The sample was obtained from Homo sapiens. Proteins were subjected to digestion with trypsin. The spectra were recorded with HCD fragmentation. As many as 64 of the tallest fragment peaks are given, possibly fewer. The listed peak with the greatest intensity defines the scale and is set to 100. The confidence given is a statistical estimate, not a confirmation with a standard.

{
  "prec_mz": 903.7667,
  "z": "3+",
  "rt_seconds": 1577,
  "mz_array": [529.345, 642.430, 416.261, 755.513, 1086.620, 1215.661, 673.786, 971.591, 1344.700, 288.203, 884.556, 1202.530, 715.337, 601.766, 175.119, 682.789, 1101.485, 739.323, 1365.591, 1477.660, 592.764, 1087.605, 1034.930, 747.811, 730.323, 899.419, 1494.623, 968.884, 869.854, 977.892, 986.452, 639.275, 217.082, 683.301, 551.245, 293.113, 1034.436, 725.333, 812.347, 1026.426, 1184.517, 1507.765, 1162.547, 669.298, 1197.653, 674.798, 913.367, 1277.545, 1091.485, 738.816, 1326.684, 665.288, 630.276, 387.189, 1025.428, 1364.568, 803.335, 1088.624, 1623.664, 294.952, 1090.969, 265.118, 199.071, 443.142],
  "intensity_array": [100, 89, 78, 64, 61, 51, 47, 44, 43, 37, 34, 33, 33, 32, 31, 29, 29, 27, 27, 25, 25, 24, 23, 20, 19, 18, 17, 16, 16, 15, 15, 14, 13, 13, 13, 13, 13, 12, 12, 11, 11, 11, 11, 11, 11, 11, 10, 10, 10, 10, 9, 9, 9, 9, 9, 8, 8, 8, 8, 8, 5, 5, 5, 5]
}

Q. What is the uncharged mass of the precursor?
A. The calculation (m/z − 1.00728) × 3 returns 2708.278 Da.

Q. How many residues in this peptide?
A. Length: 23 residues.

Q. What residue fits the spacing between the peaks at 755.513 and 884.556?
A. They sit 129.043 apart, and that matches glutamate (E) (residue mass 129.043).

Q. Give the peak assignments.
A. [(175.12, "y1"), (288.20, "y2"), (416.26, "y3"), (529.35, "y4"), (642.43, "y5"), (755.51, "y6"), (884.56, "y7"), (971.59, "y8"), (1086.62, "y9"), (1215.66, "y10"), (1344.70, "y11"), (1507.77, "y12"), (387.19, "b3"), (715.34, "b6"), (899.42, "b8"), (986.45, "b9"), (1101.49, "b10"), (551.25, "b10^2+"), (1202.53, "b11"), (601.77, "b11^2+"), (1365.59, "b12"), (683.30, "b12^2+"), (1494.62, "b13"), (1623.66, "b14"), (812.35, "b14^2+"), (869.85, "b15^2+"), (913.37, "b16^2+"), (977.89, "b17^2+"), (1034.44, "b18^2+"), (1090.97, "b19^2+"), (1197.65, "y10-H2O"), (1326.68, "y11-H2O"), (1184.52, "b11-H2O"), (592.76, "b11-H2O^2+"), (738.82, "b13-H2O^2+"), (803.34, "b14-H2O^2+"), (968.88, "b17-H2O^2+"), (1025.43, "b18-H2O^2+"), (199.07, "int DT-H2O"), (217.08, "int DT"), (265.12, "int TY"), (293.11, "int YE"), (1034.93, "b18^2+ 13C")]

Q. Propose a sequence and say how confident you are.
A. {"[+42.0106]-TDKGRDPSSDTYEEDSELLLQIR": "99%"}

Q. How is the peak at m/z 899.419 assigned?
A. m/z 899.419 is due to b8, that is, the first 8 residues (TDKGRDPS), charge 1+.

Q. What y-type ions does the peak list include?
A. y1, y2, y3, y4, y5, y6, y7, y8, y9, y10, y11 and y12.